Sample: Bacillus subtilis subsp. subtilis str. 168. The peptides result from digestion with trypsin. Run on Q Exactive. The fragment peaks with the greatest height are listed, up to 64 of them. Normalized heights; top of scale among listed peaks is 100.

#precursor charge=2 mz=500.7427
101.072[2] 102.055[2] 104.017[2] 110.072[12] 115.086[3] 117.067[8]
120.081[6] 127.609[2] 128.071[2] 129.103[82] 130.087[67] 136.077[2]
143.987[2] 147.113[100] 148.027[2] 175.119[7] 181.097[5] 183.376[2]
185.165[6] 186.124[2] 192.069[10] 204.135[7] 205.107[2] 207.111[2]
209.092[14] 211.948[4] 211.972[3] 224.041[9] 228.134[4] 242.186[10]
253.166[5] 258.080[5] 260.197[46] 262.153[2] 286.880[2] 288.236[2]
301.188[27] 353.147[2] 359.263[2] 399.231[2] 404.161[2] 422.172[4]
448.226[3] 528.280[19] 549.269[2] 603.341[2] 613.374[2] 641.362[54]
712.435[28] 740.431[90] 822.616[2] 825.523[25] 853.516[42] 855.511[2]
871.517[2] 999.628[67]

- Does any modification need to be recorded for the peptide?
  Yes, this peptide carries cyclisation to pyroglutamate on the N-terminus and oxidation on M7.

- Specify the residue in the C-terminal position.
  K, lysine.

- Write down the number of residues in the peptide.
  It contains 10 residues.

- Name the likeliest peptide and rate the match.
  [-17.0265]-QPGSSIM[+15.9949]PGK
Reliability: 99%

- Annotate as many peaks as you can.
  101.072 = immonium Q; 129.103 = y1-H2O; 130.087 = y1-NH3; 147.113 = y1; 181.097 = a2; 186.124 = y2-H2O; 204.135 = y2; 209.092 = b2; 301.188 = y3; 353.147 = b4; 422.172 = b5-H2O; 448.226 = y4

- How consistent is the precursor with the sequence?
  The mass error is +1.3 ppm, as the calculated m/z is 500.7420.